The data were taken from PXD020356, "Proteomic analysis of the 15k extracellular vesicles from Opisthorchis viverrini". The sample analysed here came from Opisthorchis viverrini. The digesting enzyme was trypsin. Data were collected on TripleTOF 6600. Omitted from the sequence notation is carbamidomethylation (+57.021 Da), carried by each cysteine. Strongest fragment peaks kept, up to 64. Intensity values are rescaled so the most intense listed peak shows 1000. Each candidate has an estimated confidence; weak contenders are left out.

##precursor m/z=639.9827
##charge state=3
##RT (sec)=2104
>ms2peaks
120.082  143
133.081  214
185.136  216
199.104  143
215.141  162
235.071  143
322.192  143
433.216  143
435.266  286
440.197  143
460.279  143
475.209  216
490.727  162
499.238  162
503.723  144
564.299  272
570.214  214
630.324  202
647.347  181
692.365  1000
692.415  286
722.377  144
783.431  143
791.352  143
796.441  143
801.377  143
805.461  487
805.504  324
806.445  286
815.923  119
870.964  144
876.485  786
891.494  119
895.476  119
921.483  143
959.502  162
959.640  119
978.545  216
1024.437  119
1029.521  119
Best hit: M(ox)SSTFIGNSTAIQELFR (probable, 90%)
Modified residues: oxidation on M1 | Monoisotopic mass: 1916.9302 Da | Precursor mass error: -2.1 ppm | Bond coverage: 7 of 16 | Neutral mass: 1916.926 Da | Order taken from the database: M1-S2, S3-F5, I6-T10, L15-R17
Fragment annotation:
immonium F: 120.082
b2: 235.071
y3: 435.266
y4: 564.299
b5: 570.214
y5: 692.365
y6: 805.461
y7: 876.485
y8-H2O: 959.502
b10-H2O: 1024.437